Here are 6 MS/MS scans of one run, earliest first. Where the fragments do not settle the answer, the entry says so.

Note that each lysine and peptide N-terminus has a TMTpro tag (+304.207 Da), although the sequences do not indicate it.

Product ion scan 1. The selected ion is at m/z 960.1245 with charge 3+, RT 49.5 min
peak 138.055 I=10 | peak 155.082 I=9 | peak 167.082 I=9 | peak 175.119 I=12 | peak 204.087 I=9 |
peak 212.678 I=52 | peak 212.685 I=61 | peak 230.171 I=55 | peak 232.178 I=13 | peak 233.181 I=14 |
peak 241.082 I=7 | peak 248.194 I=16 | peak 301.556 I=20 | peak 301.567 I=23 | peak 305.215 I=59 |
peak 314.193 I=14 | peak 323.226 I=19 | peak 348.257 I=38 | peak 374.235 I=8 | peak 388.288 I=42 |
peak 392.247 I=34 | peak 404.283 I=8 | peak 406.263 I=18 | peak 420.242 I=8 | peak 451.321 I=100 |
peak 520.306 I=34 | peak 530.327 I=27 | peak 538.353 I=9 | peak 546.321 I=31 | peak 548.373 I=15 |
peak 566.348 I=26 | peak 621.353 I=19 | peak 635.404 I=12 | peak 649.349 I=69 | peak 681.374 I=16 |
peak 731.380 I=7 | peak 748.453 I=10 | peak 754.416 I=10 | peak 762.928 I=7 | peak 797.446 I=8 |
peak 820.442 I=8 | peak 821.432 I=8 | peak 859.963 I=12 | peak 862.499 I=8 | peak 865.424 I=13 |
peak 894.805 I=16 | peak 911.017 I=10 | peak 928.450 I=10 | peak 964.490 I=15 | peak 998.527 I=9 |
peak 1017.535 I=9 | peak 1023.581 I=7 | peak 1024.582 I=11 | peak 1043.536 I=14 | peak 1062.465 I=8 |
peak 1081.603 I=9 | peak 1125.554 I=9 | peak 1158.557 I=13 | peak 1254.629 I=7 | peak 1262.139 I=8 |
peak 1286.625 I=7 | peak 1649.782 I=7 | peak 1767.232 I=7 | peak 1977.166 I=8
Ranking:
1. SQEPIS(ph)N(deam)DQKVS(ph)DDDK: 90%
Intensity explained: 38%
Matched peaks:
305.22  whole tag
392.25  b1
451.32  y1
520.31  b2
566.35  y2
621.35  a3
649.35  b3
681.37  y3
762.93  y8-H3PO4++
820.44  y9-H3PO4++
859.96  b10-H3PO4++
865.42  y5-H3PO4
964.49  y6-H3PO4
1043.54  b7-H3PO4
1062.47  y6
1158.56  b8-H3PO4
1286.63  b9-H3PO4

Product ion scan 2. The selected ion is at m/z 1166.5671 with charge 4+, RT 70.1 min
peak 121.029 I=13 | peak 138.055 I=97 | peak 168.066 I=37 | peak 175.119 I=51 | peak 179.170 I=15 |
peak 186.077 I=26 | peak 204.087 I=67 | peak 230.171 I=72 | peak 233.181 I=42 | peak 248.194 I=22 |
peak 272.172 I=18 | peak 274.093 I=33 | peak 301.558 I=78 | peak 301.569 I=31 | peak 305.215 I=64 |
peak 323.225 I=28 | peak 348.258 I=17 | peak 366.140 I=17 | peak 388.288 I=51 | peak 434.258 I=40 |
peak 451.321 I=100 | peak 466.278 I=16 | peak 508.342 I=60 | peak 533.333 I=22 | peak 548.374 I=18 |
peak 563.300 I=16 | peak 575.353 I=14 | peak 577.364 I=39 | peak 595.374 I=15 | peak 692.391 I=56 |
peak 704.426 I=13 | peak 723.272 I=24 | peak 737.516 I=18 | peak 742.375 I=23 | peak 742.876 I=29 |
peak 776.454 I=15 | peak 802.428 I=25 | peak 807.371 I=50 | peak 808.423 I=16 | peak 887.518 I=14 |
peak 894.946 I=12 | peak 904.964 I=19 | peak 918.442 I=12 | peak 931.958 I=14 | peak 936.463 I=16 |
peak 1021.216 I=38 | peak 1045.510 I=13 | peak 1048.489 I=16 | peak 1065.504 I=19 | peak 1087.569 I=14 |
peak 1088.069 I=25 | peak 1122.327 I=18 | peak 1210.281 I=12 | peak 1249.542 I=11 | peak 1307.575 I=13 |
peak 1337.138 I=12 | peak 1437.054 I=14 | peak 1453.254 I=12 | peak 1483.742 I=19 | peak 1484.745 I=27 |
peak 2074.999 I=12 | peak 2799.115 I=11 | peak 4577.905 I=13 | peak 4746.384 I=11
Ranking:
1. EEEDKEDEEKPKIEDVGS(ph)DEEDDS(ph)GK at M+2: 90%
Intensity explained: 34%
Matched peaks:
305.22  whole tag
434.26  b1
451.32  y1
508.34  y2
563.30  b2
577.36  y3-H3PO4
692.39  y4-H3PO4
742.38  b7++
742.88  b7++ 13C
807.37  b4
887.52  internal-PKIED
936.46  y6-H3PO4
1065.50  y7-H3PO4
1087.57  b10++
1088.07  b10++ 13C
1483.74  b7
1484.75  b7 13C

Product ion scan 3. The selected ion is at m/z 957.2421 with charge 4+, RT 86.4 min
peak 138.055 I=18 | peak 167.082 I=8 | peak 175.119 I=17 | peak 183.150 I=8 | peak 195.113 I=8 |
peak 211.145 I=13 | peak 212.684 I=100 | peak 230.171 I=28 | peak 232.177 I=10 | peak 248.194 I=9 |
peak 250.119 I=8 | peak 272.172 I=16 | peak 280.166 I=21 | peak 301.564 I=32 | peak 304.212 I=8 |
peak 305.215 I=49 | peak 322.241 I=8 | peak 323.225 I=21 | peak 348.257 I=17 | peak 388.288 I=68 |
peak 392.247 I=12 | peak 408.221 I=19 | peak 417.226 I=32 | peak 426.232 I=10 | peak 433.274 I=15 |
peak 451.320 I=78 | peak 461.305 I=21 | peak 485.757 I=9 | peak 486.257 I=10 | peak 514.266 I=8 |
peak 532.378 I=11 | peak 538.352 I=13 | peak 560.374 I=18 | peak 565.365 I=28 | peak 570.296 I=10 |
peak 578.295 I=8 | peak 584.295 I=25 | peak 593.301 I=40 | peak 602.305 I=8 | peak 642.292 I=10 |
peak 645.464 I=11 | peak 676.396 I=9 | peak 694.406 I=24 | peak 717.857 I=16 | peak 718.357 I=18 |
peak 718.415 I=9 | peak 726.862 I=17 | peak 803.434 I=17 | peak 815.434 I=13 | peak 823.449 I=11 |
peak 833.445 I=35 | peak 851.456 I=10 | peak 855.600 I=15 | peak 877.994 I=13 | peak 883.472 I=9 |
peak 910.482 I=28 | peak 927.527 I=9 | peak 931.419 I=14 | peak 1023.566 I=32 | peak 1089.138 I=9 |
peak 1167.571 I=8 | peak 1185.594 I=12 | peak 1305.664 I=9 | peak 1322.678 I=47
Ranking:
1. RTS(ph)SDHTNPTS(ph)PLLVKPSDLSEENK at M+1: 35%
2. RTSS(ph)DHTNPTS(ph)PLLVKPSDLSEENK at M+1: 30%
3. RT(ph)SSDHTNPTS(ph)PLLVKPSDLSEENK at M+1: 25%
The doubt is over which residue is modified.
Matched peaks for the leading candidate:
305.22  whole tag
417.23  b5-H3PO4++
451.32  y1
485.76  b6-H3PO4++
486.26  b6-H3PO4++ 13C
565.37  y2
593.30  b8-H3PO4++
642.29  b8++
645.46  internal-LVK
676.40  y3-H2O
694.41  y3
718.42  b4-H3PO4
823.45  y4
833.45  b5-H3PO4
855.60  internal-PLLVK
877.99  y10++
910.48  y5
927.53  y11++
931.42  b5
1023.57  y6
1089.14  y14++
1185.59  b8-H3PO4
1322.68  y9

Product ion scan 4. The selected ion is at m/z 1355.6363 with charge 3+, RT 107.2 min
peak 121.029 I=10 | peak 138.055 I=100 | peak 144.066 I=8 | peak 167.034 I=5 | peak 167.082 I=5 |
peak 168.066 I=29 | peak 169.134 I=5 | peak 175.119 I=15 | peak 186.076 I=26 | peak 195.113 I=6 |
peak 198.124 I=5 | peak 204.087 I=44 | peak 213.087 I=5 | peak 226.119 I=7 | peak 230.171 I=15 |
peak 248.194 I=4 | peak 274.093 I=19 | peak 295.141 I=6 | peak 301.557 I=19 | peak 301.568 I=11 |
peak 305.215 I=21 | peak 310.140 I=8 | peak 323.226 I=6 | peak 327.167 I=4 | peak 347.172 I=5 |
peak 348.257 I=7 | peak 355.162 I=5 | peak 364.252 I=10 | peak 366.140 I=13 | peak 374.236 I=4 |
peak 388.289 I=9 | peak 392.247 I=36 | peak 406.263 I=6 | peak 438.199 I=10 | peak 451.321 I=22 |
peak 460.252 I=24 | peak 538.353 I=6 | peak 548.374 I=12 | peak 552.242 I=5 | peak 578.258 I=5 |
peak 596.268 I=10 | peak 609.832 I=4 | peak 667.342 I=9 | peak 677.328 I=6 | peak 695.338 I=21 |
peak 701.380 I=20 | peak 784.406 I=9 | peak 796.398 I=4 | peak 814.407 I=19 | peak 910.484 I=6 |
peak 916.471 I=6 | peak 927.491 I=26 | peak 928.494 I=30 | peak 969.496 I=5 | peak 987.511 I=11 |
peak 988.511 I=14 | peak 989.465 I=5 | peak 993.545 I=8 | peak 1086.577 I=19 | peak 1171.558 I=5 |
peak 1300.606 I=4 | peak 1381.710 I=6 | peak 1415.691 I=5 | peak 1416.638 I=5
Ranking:
1. RPYTGNPQYTYNNWS(ph)PPVQSNETSNGYFLER at M+1: 25%
2. RPYTGNPQYTY(ph)NNWSPPVQSNETSNGYFLER at M+1: 15%
3. RPYTGNPQYT(ph)YNNWSPPVQSNETSNGYFLER at M+1: 10%
The doubt is over which residue is modified.
Matched peaks for the leading candidate:
175.12  y1
305.22  whole tag
609.83  b8++
784.41  y6
814.41  b11-H2O++
993.55  b6
1381.71  b9
1416.64  y12

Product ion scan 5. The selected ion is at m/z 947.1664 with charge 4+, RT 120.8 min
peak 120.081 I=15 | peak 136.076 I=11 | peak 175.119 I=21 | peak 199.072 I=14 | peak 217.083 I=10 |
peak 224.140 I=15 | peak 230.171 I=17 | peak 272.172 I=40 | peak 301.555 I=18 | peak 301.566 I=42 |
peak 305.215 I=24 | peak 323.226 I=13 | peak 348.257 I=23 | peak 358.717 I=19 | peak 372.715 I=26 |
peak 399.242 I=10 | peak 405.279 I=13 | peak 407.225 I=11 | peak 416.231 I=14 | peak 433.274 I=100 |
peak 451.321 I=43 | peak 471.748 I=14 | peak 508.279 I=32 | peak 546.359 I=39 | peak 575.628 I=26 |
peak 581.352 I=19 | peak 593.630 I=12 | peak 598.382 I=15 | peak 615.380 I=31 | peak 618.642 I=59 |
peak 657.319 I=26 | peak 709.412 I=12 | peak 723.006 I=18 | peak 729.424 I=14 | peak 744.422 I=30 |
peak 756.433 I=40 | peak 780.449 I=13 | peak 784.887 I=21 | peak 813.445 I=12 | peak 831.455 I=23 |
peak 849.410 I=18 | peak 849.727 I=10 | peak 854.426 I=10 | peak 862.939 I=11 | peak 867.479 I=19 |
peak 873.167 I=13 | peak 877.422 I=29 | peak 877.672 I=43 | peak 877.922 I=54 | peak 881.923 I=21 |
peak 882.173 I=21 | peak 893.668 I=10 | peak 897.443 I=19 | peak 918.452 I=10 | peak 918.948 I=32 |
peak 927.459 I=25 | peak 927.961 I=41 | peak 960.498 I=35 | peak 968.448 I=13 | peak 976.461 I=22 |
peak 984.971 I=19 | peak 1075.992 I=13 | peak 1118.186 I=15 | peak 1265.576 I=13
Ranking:
1. QLS(ph)ESES(ph)SLEM(ox)DDERYFNEMSAQGLRPR at M+1: 55%
2. QLS(ph)ESESS(ph)LEM(ox)DDERYFNEMSAQGLRPR at M+1: 35%
The doubt is over which residue is modified.
Matched peaks for the leading candidate:
120.08  F immonium
136.08  Y immonium
175.12  y1
199.07  internal-ES-H2O
217.08  internal-ES
272.17  y2
305.22  whole tag
399.24  y7++
405.28  a1
433.27  b1
508.28  y9++
546.36  b2
575.63  y14+++
581.35  y5-NH3
598.38  y5
615.38  b3-H3PO4
618.64  y15+++
709.41  y6-NH3
744.42  b4-H3PO4
780.45  y7-NH3
784.89  y13++
831.46  b5-H3PO4
854.43  y14-NH3++
862.94  y14++
867.48  y8-NH3
918.45  y15-H2O++
918.95  y15-NH3++
927.46  y15++
927.96  y15++ 13C
960.50  b6-H3PO4
976.46  y16-NH3++
984.97  y16++

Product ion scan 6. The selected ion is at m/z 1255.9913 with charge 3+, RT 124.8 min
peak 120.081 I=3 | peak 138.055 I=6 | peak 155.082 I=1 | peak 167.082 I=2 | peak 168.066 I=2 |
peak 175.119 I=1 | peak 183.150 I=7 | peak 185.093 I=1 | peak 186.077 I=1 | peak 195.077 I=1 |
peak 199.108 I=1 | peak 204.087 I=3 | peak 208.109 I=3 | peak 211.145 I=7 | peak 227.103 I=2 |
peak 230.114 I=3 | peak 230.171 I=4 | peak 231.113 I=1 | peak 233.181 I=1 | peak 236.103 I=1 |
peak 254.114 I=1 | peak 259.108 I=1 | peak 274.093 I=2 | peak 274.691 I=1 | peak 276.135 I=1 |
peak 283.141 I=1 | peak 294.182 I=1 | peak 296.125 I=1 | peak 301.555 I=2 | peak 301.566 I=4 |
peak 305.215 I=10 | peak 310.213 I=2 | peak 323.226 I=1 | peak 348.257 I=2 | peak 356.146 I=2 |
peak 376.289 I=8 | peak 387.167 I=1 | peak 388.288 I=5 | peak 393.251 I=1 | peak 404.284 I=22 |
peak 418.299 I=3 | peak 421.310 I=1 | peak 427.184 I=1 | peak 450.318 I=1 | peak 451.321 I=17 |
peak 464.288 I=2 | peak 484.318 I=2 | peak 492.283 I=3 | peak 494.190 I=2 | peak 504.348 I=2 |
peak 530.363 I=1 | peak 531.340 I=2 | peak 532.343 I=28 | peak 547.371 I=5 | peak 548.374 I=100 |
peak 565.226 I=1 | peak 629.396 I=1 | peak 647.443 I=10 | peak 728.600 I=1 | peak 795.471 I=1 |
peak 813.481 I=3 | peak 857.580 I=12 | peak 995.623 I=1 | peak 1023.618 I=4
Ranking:
1. VQPPSPLPSSIDSNSS(ph)PEEATQFQPIVPK at M+1: 40%
2. VQPPSPLPS(ph)SIDSNSSPEEATQFQPIVPK at M+1: 10%
3. VQPPSPLPSSIDSNSSPEEAT(ph)QFQPIVPK at M+1: 10%
4. VQPPSPLPSSIDSNS(ph)SPEEATQFQPIVPK at M+1: 10%
The doubt is over which residue is modified.
Matched peaks for the leading candidate:
120.08  F immonium
167.08  internal-PS-H2O
183.15  internal-PL-CO
185.09  internal-PS
199.11  internal-PE-CO
211.15  internal-PL
227.10  internal-PE
230.11  internal-TQ
274.69  y2++
276.14  internal-QF
305.22  whole tag
310.21  internal-PIV
356.15  internal-PEE
376.29  a1
404.28  b1
427.18  internal-PEEA
451.32  y1
492.28  internal-PPSPL
504.35  a2
530.36  y2-H2O
532.34  b2
548.37  y2
629.40  b3
647.44  y3
795.47  b5-H2O
813.48  b5
857.58  y5
995.62  a7
1023.62  b7

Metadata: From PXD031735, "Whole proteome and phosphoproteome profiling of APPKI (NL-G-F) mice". Species of origin: Mus musculus. Brains lysed, digested, labeled with 16 TMT tags and pooled; basic pH RP fractionation, 95% phosphopeptide enrichment and 5% whole proteome; nano-LC 2.5 h (proteome) or 4 h (phospho) gradient on Q Exactive HF. The sample: material: brain. The peptides come from proteins digested with trypsin. How were the spectra acquired? On Q Exactive HF, using HCD.